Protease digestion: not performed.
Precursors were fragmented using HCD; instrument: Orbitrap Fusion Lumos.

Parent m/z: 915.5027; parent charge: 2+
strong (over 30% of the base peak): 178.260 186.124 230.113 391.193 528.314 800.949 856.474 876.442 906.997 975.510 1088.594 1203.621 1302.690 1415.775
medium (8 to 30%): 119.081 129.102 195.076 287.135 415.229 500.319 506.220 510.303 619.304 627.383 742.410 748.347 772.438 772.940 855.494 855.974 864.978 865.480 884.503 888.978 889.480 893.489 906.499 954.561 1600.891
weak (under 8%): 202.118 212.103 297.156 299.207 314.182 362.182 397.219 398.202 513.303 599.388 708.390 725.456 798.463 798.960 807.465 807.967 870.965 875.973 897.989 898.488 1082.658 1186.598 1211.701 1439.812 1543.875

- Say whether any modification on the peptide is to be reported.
  Negative.

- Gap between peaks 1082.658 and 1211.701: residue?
  Subtraction gives 129.043, which matches the residue mass of glutamate (E) (129.043).

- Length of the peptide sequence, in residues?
  16 amino acid residues.

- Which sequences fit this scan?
  TQGKIVDLVKELDRDT
Confidence in the match: high, 99%

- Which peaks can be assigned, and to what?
  186.124 is internal-GK, 202.118 is a2, 212.103 is b2-18, 230.113 is b2, 287.135 is b3, 299.207 is internal-GKI, 314.182 is internal-QGK, 391.193 is y3, 397.219 is b4-18, 398.202 is b4-17, 415.229 is b4, 500.319 is a5, 506.220 is y4, 510.303 is b5-18, 528.314 is b5, 599.388 is a6, 619.304 is y5, 627.383 is b6, 708.390 is y12^2+, 742.410 is b7, 748.347 is y6, 772.438 is y13^2+, 772.940 is y13^2+ isotope, 798.463 is b14^2+, 798.960 is b14^2+ isotope, 800.949 is y14^2+, 855.494 is b8, 855.974 is b15^2+, 856.474 is b15^2+ isotope, 864.978 is y15^2+, 865.480 is y15^2+ isotope, 876.442 is y7, 906.499 is p-18^2+, 906.997 is p-17^2+, 954.561 is b9, 975.510 is y8, 1082.658 is b10, 1088.594 is y9, 1186.598 is y10-17, 1203.621 is y10, 1211.701 is b11, 1302.690 is y11, 1415.775 is y12, 1439.812 is b13, 1543.875 is y13, 1600.891 is y14

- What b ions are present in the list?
  b2, b3, b4, b5, b6, b7, b8, b9, b10, b11, b13, b14 and b15.

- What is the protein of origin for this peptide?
  Alpha-1-antitrypsin (SERPINA1, P01009), residues 189 to 204.

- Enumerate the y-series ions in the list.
  y3, y4, y5, y6, y7, y8, y9, y10, y11, y12, y13, y14 and y15.

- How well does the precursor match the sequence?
  The calculated m/z equals 915.5020; accordingly, the error equals +0.8 ppm.